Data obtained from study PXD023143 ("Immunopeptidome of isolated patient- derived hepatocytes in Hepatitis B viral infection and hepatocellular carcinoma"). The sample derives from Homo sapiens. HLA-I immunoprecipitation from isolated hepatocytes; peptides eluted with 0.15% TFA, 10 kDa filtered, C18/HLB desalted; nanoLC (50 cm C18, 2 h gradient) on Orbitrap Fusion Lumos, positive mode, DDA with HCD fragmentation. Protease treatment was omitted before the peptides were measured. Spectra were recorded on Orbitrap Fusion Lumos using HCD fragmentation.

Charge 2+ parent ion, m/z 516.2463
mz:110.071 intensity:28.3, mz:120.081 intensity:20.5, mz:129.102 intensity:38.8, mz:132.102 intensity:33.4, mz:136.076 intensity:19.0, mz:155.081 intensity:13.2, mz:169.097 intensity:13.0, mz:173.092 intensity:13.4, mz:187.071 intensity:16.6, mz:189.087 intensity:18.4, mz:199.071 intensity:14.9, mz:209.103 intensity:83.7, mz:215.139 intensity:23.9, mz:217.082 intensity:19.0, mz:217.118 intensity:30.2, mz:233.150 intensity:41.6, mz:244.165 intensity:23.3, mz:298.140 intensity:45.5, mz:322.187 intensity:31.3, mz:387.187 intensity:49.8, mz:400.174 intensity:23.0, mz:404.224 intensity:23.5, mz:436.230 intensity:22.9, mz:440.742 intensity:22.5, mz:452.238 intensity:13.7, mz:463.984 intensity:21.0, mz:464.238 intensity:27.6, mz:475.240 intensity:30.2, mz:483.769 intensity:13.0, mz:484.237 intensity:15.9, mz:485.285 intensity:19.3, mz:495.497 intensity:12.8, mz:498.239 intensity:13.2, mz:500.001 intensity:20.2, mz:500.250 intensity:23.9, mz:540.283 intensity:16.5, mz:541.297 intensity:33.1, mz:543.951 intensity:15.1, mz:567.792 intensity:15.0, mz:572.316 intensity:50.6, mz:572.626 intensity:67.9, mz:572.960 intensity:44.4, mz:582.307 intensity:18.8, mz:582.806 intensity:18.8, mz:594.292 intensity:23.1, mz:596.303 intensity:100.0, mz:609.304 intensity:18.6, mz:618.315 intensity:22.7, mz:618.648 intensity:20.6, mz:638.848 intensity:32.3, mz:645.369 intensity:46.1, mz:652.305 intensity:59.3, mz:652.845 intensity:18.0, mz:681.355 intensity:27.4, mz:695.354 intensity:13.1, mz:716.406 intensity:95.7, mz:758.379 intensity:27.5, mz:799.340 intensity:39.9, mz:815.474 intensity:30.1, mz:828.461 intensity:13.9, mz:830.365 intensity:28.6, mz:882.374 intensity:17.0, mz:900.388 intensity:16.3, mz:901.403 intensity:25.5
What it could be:
* AHINTDM[Oxidation]TL: 0.99
Monoisotopic mass: 1030.4753 Da | Mass error: +2.6 ppm | Neutral mass: 1030.478 Da
Labelled peaks: 132.102 (y1 +L), 233.150 (y2 +T), 209.103 (b2 +AH), 322.187 (b3 +I), 436.230 (b4 +N), 652.305 (b6 +TD), 799.340 (b7 +M[Oxidation]), 400.174 (b7^2), 900.388 (b8 +T), 215.139 (y2-18), 882.374 (b8-18), 110.071 (imm H)
Probably mixed in: DTVAQITQR, charge 2, m/z 516.28; its peaks: 217.082 (b2), 387.187 (b4), 404.224 (y3), 645.369 (y5), 716.406 (y6), 815.474 (y7)